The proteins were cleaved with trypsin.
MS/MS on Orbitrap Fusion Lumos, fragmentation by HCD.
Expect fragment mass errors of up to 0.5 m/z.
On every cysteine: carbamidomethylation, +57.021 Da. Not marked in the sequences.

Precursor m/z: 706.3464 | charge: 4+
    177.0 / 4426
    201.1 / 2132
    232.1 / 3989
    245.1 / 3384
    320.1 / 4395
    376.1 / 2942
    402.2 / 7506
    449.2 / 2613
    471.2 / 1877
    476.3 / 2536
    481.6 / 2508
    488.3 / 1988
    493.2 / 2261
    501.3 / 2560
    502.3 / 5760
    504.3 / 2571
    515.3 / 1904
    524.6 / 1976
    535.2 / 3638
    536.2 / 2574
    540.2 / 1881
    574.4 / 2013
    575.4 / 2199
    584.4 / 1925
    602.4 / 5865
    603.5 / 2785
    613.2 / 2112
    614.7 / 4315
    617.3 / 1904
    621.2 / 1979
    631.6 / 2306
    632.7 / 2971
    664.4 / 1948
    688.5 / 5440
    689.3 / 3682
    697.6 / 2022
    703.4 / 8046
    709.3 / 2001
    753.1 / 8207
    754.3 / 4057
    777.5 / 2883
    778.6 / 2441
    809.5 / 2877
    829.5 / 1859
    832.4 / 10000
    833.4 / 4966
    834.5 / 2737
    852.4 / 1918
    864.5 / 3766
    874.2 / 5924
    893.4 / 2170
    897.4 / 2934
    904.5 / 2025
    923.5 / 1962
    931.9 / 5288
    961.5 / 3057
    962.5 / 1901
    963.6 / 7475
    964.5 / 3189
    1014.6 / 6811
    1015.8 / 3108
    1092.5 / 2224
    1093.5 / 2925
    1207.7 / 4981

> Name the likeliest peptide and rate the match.
DKNILHMSHEGLELEDPSLEPQYK (confidence 99%)

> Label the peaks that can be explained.
471.2 (b4), 481.6 (y8++), 502.3 (b13+++), 535.2 (y4), 540.2 (b14+++), 584.4 (b5), 664.4 (y5), 688.5 (b12++), 703.4 (b6-H2O), 753.1 (b13++), 777.5 (y6), 809.5 (y14++ or b14++), 852.4 (b7), 864.5 (y7), 874.2 (y15++ or b15++), 931.9 (b16++), 961.5 (y8), 962.5 (y8 13C), 1014.6 (b18-H2O++)

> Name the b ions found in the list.
b4, b5, b7, b12, b13, b14 and b16.

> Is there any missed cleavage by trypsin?
1 altogether: after K2.

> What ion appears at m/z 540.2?
At m/z 540.2: b14+++, corresponding to the first 14 residues (DKNILHMSHEGLEL), charge 3+.